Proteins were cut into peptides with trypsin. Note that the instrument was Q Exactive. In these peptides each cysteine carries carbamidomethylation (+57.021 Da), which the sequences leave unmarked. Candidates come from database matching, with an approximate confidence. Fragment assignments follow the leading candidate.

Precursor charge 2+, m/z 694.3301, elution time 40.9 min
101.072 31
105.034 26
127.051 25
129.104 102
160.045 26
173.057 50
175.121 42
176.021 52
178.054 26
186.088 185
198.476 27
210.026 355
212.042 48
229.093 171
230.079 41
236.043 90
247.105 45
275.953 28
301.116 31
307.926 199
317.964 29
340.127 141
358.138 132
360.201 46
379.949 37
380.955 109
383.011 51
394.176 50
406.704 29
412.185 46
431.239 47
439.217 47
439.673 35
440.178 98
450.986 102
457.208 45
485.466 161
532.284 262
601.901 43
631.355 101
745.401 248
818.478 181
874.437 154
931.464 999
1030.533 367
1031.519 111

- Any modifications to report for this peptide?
  No modification to report.

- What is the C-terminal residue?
  R (arginine).

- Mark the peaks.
  m/z 101.072: immonium Q
m/z 173.057: b2
m/z 175.121: y1
m/z 186.088: int GQ
m/z 230.079: b3
m/z 301.116: int DGQ
m/z 340.127: b4-H2O
m/z 358.138: b4
m/z 360.201: y3
m/z 431.239: y4
m/z 440.178: b5-NH3
m/z 457.208: b5
m/z 532.284: y5
m/z 631.355: y6
m/z 745.401: y7
m/z 874.437: y8
m/z 931.464: y9
m/z 1030.533: y10

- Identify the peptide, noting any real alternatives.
  #1 GDGQVGENVTANAR: secure